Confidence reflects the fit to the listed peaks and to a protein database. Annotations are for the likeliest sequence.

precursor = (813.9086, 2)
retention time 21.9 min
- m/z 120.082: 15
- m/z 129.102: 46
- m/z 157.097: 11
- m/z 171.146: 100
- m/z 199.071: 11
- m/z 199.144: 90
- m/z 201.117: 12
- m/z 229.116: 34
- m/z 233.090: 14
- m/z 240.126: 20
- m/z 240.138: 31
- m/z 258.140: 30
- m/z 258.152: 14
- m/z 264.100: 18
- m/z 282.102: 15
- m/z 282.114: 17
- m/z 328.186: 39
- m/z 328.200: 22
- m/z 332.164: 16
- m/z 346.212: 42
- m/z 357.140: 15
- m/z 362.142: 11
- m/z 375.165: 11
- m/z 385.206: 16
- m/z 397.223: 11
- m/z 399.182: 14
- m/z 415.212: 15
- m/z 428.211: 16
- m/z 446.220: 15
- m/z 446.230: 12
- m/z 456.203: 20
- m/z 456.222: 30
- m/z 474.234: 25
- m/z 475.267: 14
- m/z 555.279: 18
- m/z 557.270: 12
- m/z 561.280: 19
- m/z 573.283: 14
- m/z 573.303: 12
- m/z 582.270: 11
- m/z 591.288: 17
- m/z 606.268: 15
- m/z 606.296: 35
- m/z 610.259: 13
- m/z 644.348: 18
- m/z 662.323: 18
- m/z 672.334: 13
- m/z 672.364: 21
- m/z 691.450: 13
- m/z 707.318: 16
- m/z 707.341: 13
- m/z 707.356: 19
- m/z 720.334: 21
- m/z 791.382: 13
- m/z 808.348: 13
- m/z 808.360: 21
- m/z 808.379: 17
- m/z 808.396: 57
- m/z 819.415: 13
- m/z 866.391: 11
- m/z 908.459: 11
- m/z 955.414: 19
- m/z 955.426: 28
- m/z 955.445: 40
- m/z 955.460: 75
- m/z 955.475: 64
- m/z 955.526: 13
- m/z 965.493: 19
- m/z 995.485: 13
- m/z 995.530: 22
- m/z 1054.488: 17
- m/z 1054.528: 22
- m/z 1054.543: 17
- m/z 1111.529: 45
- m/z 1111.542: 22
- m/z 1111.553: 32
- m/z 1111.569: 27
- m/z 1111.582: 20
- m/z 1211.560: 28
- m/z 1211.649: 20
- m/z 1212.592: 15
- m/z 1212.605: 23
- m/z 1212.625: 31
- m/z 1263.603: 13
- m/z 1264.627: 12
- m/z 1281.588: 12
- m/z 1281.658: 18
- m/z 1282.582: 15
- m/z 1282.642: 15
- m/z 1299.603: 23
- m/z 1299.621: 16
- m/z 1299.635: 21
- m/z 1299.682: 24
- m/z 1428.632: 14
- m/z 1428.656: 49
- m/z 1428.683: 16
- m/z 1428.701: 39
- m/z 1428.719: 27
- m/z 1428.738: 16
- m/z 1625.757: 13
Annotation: y4 (346.21), y5 (475.27), y6 (606.30), y7 (707.34), y8 (808.38), y9 (955.46), y10 (1054.53), y11 (1111.54), y12 (1212.59), y13 (1299.62), y14 (1428.66), b2 (199.14), b3 (328.19), b4 (415.21), b6 (573.28), b7 (672.36), b8 (819.42), b12 (1281.59), y4-H2O (328.20), y8-NH3 (791.38), y13-NH3 (1282.58), b4-H2O (397.22), b6-H2O (555.28), b12-H2O (1263.60), a2 (171.15), internal TGV-H2O (240.14), internal TGV (258.14), internal TME (362.14), F immonium (120.08), b12-H2O+i (1264.63)
Possible sequences:
1. VVESTGVFTTMEKAGA (firm)
Modifications: none; Chemical formula: C70H115N17O25S; Precursor mass error: +3.4 ppm; Intensity explained: 36%; Cleavages seen: 11 of 15; Protein's organism: Homo sapiens

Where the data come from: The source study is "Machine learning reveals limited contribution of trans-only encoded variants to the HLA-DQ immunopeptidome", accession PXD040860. Taxon: Homo sapiens. Recorded for this sample: run type: fraction series; strain: IHW09031; material: HLA-homozygous B lymphoblastoid cells; medium: RPMI with 15% fetal bovine serum and sodium pyruvate; extract: HLA-DQ-bound peptides (SPVL3 antibody affinity eluate); fraction: RP-HPLC fraction 21. Keep in mind that nobody digested this sample with a protease before measuring it. Analysis was carried out on TripleTOF 5600.